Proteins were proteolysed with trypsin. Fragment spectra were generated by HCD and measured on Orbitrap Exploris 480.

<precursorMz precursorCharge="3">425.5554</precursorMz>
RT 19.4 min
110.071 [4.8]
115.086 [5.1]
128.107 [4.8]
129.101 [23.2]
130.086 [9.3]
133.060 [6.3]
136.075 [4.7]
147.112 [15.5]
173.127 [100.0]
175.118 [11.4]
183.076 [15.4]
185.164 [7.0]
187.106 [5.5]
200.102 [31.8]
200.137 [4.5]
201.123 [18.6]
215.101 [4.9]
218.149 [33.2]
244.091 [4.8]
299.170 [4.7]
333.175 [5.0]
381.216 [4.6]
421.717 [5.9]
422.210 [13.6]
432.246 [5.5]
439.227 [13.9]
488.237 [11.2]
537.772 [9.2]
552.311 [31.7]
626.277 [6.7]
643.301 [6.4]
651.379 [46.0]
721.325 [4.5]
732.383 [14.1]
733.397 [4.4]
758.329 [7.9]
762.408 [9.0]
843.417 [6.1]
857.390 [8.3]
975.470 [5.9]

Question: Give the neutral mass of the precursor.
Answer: 1273.644 Da, found by subtracting 1.00728 from the m/z and multiplying the difference by 3.

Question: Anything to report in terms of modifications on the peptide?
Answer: None to report.

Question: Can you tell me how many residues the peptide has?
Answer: A total of 12 residues.

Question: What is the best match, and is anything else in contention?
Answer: SLVDQGDKVDAK, 0.99

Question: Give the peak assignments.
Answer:
y1-H2O	129.101
y1-NH3	130.086
y1	147.112
a2	173.127
VD-CO internal	187.106
y2-H2O	200.137
b2	201.123
VD internal	215.101
y2	218.149
DQ internal	244.091
y3	333.175
y8-H2O 2+	421.717
b8 2+	422.210
y4	432.246
y9 2+	488.237
y10 2+	537.772
y7	732.383
b8	843.417
y9	975.470
Apparently also in the isolation window: AQVIYTR [z=2] - y1 175.118, b2 200.102, b3 299.170, y3 439.227, y4 552.311, y5 651.379